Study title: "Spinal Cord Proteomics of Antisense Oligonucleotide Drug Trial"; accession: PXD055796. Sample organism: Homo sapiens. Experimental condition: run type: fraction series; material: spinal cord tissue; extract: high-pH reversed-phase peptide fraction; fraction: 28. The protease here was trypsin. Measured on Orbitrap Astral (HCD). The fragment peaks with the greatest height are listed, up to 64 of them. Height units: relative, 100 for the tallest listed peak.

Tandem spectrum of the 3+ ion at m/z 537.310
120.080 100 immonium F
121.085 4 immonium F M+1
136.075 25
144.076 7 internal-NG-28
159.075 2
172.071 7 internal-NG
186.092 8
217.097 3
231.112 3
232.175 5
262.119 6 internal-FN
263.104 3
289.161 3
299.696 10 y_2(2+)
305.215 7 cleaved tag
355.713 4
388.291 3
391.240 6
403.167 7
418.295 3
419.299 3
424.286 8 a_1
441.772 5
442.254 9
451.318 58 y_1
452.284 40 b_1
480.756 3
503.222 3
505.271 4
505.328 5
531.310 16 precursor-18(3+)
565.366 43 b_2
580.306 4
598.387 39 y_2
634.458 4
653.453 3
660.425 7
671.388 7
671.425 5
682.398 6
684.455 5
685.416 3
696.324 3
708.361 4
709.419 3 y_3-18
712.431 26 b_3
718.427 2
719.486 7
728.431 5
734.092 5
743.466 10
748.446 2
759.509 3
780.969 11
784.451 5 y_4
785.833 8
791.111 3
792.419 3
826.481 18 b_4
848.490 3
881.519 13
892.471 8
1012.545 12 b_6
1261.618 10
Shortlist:
1. (tmtpro)-FIFNGEFK(tmtpro): 99%
Modified residues: a TMTpro tag on the N-terminus and a TMTpro tag on K8
Calculated mass: 1608.9161 Da
Backbone bonds with an ion: 6 of 7
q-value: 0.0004
Protein match: Cullin-4A (CUL4A, Q13619)
Measured neutral mass: 1608.908 Da
Stretches of unproven order: G5-E6